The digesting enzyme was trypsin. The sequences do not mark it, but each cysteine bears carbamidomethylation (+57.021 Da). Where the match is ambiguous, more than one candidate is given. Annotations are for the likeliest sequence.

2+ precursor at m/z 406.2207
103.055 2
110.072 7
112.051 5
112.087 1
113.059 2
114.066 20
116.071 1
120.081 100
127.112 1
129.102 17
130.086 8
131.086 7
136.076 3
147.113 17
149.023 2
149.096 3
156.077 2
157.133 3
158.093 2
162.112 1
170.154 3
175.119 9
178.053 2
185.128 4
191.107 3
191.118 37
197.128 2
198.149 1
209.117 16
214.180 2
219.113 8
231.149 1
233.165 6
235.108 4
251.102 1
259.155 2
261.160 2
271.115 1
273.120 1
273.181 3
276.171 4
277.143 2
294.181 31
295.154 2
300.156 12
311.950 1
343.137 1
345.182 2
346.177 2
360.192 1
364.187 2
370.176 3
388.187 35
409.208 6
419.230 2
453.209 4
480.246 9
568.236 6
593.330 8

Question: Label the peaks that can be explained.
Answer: 120.081 [imm F], 191.118 [a2], 294.181 [y2], 129.102 [y1-H2O], 147.113 [y1], 300.156 [internal-IAD], 480.246 [y4], 219.113 [b2], 593.330 [y5], 130.086 [y1-NH3], 233.165 [internal-FI-CO], 409.208 [y3], 276.171 [y2-H2O], 185.128 [internal-IA], 157.133 [internal-IA-CO], 261.160 [internal-FI]

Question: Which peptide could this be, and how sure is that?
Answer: AFIADFK (99%)